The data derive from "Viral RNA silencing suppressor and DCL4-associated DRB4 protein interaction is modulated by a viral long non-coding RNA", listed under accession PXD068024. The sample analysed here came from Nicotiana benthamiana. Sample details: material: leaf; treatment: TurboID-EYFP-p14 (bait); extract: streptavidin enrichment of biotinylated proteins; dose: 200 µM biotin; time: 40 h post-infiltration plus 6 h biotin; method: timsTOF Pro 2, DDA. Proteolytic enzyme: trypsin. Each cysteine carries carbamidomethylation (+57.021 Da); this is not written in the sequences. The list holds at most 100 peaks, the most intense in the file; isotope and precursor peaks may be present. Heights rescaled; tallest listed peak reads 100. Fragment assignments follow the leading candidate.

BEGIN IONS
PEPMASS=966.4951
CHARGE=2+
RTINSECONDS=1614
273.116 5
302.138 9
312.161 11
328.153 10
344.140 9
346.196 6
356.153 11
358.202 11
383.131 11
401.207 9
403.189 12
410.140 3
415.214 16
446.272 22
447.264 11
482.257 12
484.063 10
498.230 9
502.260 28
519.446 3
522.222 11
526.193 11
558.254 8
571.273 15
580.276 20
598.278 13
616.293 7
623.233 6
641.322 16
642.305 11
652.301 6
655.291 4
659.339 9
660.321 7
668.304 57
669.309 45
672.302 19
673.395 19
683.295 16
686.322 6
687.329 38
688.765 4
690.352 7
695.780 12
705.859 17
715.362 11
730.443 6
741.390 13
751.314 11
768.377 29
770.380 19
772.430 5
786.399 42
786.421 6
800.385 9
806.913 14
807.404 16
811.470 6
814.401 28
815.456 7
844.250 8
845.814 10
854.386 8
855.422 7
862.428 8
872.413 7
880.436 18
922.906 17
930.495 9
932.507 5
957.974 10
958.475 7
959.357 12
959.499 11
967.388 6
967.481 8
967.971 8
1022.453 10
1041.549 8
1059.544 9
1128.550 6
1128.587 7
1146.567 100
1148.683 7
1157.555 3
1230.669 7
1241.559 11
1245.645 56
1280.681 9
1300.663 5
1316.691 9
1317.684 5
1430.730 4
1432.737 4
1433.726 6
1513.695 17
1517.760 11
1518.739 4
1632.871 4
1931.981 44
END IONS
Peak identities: 446.272 [y4], 673.395 [y6], 930.495 [y8], 1059.544 [y9], 1146.567 [y10], 1245.645 [y11], 1316.691 [y12], 1430.730 [y13], 1517.760 [y14], 880.436 [y16^2], 302.138 [b3], 415.214 [b4], 502.260 [b5], 616.293 [b6], 687.329 [b7], 786.399 [b8], 1041.549 [y9-H2O], 1128.550 [y10-H2O], 806.913 [y15-H2O^2], 807.404 [y15-NH3^2], 598.278 [b6-H2O], 768.377 [b8-H2O], 855.422 [b9-H2O], 1241.559 [b12-H2O], 659.339 [a7], 957.974 [p-NH3^2], 958.475 [p-NH3^2+i], 1317.684 [y12+i]
Shortlist: {"TAELSNAVSEQENILASR": 0.90}
PTMs: none
Error: +8.3 ppm
Intensity explained: 40%
Cleavages seen: 11 of 17
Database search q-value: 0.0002